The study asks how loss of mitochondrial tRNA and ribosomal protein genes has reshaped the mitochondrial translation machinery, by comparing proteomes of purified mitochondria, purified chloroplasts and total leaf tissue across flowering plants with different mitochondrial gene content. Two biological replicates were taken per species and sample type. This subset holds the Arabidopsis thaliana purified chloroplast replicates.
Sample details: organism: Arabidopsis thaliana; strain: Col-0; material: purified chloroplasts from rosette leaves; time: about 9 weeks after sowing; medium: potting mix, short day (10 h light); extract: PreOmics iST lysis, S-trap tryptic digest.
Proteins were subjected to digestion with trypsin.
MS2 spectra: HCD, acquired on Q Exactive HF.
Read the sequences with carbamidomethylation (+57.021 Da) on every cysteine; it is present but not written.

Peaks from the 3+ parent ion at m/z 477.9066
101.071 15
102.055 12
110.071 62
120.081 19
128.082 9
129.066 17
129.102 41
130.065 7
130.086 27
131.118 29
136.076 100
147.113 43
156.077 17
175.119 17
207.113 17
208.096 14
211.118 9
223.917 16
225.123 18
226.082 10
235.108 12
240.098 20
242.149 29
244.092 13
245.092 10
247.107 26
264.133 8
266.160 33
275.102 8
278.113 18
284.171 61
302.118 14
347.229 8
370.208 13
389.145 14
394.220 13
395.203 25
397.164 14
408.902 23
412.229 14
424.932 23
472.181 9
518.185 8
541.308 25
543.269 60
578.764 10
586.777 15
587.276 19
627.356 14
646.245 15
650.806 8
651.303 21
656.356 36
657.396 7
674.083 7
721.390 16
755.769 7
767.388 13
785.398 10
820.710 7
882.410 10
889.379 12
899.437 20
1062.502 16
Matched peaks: imm Q = 101.071, imm E = 102.055, imm H = 110.071, y1-H2O = 129.102, y1-NH3 = 130.086, imm Y = 136.076, y1 = 147.113, b2-NH3 = 225.123, int. NE-H2O = 226.082, b2 = 242.149, int. NE = 244.092, y2-H2O = 266.160, int. YN = 278.113, y2 = 284.171, b3 = 370.208, y3-H2O = 394.220, y3-NH3 = 395.203, int. MQH = 397.164, y3 = 412.229, y4 = 543.269, y9-H2O++ = 586.777, y9-NH3++ = 587.276, y10-H2O++ = 650.806, y10-NH3++ = 651.303, y5 = 656.356, y6-H2O = 767.388, y6 = 785.398, y7-NH3 = 882.410, y7 = 899.437, y8 = 1062.502
Hits: {"IQQYNELMQHK": "secure"}
Chemical formula: C62H98N18O19S | Theoretical neutral mass: 1430.6976 Da | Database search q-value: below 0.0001 | Residues whose order the peaks leave open: I1-Q2